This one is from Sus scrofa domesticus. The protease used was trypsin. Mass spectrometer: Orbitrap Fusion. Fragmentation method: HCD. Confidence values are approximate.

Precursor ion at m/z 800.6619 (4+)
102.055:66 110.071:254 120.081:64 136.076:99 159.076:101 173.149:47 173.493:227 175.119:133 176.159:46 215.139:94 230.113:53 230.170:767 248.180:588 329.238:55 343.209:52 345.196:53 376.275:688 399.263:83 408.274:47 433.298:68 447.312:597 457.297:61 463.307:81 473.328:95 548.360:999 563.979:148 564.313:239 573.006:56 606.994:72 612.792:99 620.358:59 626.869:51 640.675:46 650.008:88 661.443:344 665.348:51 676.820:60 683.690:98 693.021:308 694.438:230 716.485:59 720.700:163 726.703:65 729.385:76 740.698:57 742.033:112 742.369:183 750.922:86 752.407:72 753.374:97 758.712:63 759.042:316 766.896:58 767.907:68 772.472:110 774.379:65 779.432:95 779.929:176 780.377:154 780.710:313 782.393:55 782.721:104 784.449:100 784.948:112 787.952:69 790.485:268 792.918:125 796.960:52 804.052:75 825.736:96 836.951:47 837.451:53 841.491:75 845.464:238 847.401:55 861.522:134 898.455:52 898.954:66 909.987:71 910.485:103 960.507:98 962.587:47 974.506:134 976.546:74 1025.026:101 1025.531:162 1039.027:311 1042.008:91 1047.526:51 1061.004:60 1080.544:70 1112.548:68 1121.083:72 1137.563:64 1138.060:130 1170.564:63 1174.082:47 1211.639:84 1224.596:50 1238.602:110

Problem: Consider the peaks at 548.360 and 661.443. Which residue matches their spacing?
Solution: The difference is 113.083, which corresponds to leucine or isoleucine (L/I), residue mass 113.084.

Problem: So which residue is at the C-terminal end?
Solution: Lysine, written K.

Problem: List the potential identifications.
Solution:
1. [TMT6plex]-VK[TMT6plex]EMTERLEDEEEM[Oxidation]N[Deamidated]AELTAK[TMT6plex] (confident)

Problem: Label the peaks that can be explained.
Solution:
376.275	y1 +K[TMT6plex]
447.312	y2 +A
548.360	y3 +T
661.443	y4 +L
790.485	y5 +E
861.522	y6 +A
976.546	y7 +N[Deamidated]
329.238	b1 +[TMT6plex]-V
408.274	b3++ +K[TMT6plex]E
787.952	b9++
845.464	b10++ +D
563.979	b10+++
909.987	b11++ +E
606.994	b11+++
974.506	b12++ +E
650.008	b12+++
1039.027	b13++ +E
693.021	b13+++
1112.548	b14++ +M[Oxidation]
742.033	b14+++
780.377	b15+++ +N[Deamidated]
804.052	b16+++ +A
772.472	y5-H2O
399.263	b3-H2O++
779.432	b9-NH3++
836.951	b10-NH3++
102.055	imm E
230.170	intact tag
564.313	b10+++ 13C
742.369	b14+++ 13C
779.929	b9-NH3++ 13C
780.710	b15+++ 13C
837.451	b10-NH3++ 13C
910.485	b11++ 13C